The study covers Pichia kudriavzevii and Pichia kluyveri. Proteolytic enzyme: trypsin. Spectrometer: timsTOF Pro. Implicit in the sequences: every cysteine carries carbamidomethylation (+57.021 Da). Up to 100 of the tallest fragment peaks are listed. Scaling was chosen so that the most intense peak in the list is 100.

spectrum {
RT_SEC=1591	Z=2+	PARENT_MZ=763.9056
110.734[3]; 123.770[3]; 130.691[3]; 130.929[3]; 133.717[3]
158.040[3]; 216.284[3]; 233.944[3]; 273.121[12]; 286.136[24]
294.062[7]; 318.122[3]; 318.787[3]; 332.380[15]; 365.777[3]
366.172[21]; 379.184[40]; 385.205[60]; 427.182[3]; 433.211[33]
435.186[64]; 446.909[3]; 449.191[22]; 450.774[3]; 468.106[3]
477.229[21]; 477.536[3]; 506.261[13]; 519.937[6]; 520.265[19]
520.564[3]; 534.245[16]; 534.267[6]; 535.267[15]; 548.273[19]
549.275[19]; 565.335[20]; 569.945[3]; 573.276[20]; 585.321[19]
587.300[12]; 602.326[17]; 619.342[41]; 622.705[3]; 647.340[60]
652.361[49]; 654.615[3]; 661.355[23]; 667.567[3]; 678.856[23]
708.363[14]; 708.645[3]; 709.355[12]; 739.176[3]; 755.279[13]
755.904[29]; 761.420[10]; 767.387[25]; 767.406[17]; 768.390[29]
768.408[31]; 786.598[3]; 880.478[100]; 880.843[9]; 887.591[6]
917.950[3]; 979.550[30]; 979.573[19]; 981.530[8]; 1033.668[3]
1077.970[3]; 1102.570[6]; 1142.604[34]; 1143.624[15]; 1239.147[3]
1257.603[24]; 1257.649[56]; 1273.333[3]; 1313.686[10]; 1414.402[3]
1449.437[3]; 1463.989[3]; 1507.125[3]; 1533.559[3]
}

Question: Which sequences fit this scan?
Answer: IGVDYVIDSTGIFK
Match probability: 0.99

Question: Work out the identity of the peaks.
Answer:
385.205  b4
435.186  internal GVDY
548.273  b5
565.335  y5
619.342  a6
647.340  b6
652.361  y6
678.856  y12^2
767.387  y7
880.478  y8
979.550  y9
1142.604  y10
1257.649  y11

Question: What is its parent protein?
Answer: Glyceraldehyde-3-phosphate dehydrogenase (DAPK24_000430, A0AAV5QXE4, Pichia kluyveri), residues 89 to 102.